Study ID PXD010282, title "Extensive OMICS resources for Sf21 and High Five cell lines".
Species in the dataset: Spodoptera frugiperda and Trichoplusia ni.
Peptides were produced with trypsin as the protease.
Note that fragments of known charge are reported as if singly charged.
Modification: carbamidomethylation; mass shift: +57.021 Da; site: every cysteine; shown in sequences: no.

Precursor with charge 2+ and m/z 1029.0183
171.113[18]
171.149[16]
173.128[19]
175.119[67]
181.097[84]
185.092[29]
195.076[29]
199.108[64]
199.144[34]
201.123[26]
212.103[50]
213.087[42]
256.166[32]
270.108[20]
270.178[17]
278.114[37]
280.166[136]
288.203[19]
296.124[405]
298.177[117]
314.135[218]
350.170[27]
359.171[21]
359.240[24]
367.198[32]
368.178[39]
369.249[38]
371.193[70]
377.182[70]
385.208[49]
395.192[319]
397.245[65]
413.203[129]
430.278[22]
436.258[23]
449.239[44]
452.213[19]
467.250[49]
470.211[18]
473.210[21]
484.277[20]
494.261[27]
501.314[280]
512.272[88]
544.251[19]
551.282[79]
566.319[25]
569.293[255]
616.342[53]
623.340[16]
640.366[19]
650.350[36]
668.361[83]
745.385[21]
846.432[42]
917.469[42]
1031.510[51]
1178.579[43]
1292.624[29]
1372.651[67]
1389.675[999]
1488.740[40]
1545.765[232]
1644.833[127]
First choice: DPTVVGVPNFNATEDAAALR 99%
Molecular formula: C89H141N25O31
Matched intensity: 89%
Backbone bonds with an ion: 18 of 19
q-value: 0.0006
Neutral mass: 2056.022 Da
Labelled peaks:
ion	m/z
y1	175.119
y2	288.203
y3	359.240
y4	430.278
y5	501.314
y6	616.342
y7	745.385
y8	846.432
y9	917.469
y10	1031.510
y11	1178.579
y12	1292.624
y13	1389.675
y14	1488.740
y15	1545.765
y16	1644.833
b2	213.087
b3	314.135
b4	413.203
b5	512.272
b6	569.293
b7	668.361
y13-NH3	1372.651
b2-H2O	195.076
b3-H2O	296.124
b4-H2O	395.192
b5-H2O	494.261
b6-H2O	551.282
b7-H2O	650.350
a2	185.092
a4	385.208
a5	484.277
a7	640.366
PT-CO internal	171.113
VV-CO internal	171.149
TV-CO internal	173.128
PT-H2O internal	181.097
PT internal	199.108
VV internal	199.144
TV internal	201.123
PN internal	212.103
VVG internal	256.166
PTV-H2O internal	280.166
PTV internal	298.177
PNF internal	359.171
PTVV internal	397.245
PNFNA internal	544.251